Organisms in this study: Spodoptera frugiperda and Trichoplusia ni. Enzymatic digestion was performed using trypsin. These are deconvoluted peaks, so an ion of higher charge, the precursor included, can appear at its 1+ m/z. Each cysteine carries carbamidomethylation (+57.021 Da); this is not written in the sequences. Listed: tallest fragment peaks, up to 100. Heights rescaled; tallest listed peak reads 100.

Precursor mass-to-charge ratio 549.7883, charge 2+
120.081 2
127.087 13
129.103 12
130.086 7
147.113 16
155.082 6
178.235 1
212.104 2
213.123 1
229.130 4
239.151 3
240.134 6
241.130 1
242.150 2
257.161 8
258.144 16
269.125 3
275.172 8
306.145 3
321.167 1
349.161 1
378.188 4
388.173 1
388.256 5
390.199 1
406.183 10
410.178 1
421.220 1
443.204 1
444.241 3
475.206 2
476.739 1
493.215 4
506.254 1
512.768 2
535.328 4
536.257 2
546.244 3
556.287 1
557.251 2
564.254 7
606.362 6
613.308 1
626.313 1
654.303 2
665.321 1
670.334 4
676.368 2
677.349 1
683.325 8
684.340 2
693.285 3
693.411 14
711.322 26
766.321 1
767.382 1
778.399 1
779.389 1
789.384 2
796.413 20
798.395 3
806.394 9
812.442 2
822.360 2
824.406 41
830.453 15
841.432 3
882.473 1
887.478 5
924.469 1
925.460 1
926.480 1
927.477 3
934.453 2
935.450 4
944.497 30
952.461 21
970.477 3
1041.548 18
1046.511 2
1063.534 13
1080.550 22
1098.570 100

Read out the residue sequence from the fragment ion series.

The precursor appears at m/z 549.7883 with charge 2+; its neutral mass is 1097.562 Da.

From the C-terminus, the y series, with water plus one proton (19.018) as its origin:
y1 147.113: +128.095 = K
y2 275.172: +128.059 = Q
y3 388.256: +113.084 = L/I
y4 535.328: +147.072 = F
y5 606.362: +71.034 = A
y7 830.453: +224.091 = possibly H + S (order not shown)
y8 887.478: +57.025 = G
y9 944.497: +57.019 = G
y10 1041.548: +97.051 = P
From the last y ion up to MH+: 57.02 = G

From a start of one proton (1.007), the b ions read from the N-terminal end:
b2 155.082: +154.075 = possibly G + P (order not shown)
b3 212.104: +57.022 = G
b4 269.125: +57.021 = G
b5 406.183: +137.058 = H
b6 493.215: +87.032 = S
b7 564.254: +71.039 = A
b8 711.322: +147.068 = F
b9 824.406: +113.084 = L/I
b10 952.461: +128.055 = Q
From the last b ion to the whole peptide (MH+, less water): 128.10 = K

Peptide: GPGGHSAFLQK | calculated mass: 1097.562 Da. The steps do not tell L from I, so the letters chosen there are not shown by the ladders.

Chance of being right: 99%
Annotation:
F immonium 120.081
a2+ 127.087
y1-H2O+ 129.103
y1-NH3+ 130.086
y1+ 147.113
b2+ 155.082
b3+ 212.104
a4+ 241.130
int(LQ) 242.150
y2-H2O+ 257.161
y2-NH3+ 258.144
b4+ 269.125
y2+ 275.172
int(SAF) 306.145
int(PGGH) 349.161
a5+ 378.188
b5-H2O+ 388.173
y3+ 388.256
b5+ 406.183
int(HSAF) 443.204
y8++ 444.241
b6-H2O+ 475.206
b10++ 476.739
b6+ 493.215
y10-NH3++ 512.768
y4+ 535.328
a7+ 536.257
b7-H2O+ 546.244
b7+ 564.254
y5+ 606.362
y6-NH3+ 676.368
a8+ 683.325
b8+ 711.322
a9+ 796.413
b9-H2O+ 806.394
y7-H2O+ 812.442
b9+ 824.406
y7+ 830.453
y8+ 887.478
a10+ 924.469
y9-H2O+ 926.480
y9-NH3+ 927.477
b10-H2O+ 934.453
y9+ 944.497
b10+ 952.461
y10+ 1041.548
precursor+ 1098.570